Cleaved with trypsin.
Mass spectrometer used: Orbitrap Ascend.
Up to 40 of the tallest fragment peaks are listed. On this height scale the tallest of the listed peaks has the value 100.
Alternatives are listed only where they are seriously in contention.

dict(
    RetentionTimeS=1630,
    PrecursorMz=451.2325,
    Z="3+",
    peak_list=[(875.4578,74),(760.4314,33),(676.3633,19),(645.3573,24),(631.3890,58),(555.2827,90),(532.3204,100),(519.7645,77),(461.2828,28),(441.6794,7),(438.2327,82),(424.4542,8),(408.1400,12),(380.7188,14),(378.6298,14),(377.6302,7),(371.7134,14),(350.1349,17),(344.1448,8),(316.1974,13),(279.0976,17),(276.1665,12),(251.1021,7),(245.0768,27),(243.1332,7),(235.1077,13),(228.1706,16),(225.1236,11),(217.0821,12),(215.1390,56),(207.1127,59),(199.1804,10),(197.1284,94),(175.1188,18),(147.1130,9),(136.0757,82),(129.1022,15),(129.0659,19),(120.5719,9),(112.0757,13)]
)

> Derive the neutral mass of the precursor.
From (m/z − 1.00728) × 3 we get 1350.676 Da.

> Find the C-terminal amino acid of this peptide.
That is arginine (R).

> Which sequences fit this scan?
EIAYDEVAK(+57.02)TR
Est. probability: 0.90

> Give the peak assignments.
m/z 532.32: y4
m/z 555.28: y9^2
m/z 136.08: imm. Y
m/z 438.23: y7^2
m/z 519.76: y8^2
m/z 875.46: y7
m/z 207.11: internal AY-CO
m/z 631.39: y5
m/z 215.14: a2
m/z 760.43: y6
m/z 461.28: y3
m/z 245.08: internal DE
m/z 175.12: y1
m/z 350.13: internal AYD
m/z 279.10: internal YD
m/z 371.71: y6-H2O^2
m/z 380.72: y6^2
m/z 316.20: y5^2
m/z 235.11: internal AY
m/z 276.17: y2
m/z 408.14: internal YDE
m/z 217.08: internal DE-CO
m/z 225.12: b2-H2O
m/z 344.14: internal DEV
m/z 243.13: b2
m/z 251.10: internal YD-CO

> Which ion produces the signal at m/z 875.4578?
At m/z 875.4578 the ion is y7, which denotes the last 7 residues (DEVAKTR), charge 1+.

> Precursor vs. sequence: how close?
Calculated m/z 451.2333 implies an error of -1.7 ppm.

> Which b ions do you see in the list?
b2.

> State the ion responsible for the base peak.
The identity of the m/z 532.3204 peak is y4: the last 4 residues (AKTR), charge 1+.